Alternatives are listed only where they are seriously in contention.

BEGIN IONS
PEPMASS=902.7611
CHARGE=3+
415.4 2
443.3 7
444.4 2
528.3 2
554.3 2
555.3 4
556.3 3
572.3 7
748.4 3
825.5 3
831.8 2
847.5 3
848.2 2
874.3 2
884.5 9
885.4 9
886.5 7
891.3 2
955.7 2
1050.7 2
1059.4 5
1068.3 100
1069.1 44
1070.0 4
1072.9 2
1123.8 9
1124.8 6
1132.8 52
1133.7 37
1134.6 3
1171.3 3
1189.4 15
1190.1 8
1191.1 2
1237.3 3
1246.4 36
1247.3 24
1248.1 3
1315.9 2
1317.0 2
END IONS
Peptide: SQNIEPQSEAQGSEQDLSESLSSKK
Estimated confidence: 0.90
Lower-ranked matches: nothing close
Mods: none; Chemical formula: C109H180N32O48; Theoretical neutral mass: 2705.2628 Da; Cleavages seen: 6 of 24; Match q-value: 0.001
Assignments:
1068.3  y20++
1132.8  y21++
1246.4  y23++
1189.4  y22++
1123.8  y21-H2O++
884.5  b8
443.3  b4
572.3  b5
555.3  b5-NH3
554.3  b5-H2O
955.7  y18++
444.4  b4 iso1

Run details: The study covers Bathymodiolus thermophilus and Bathymodiolus azoricus. Protease used: trypsin. Expect fragment mass errors of up to 0.5 m/z.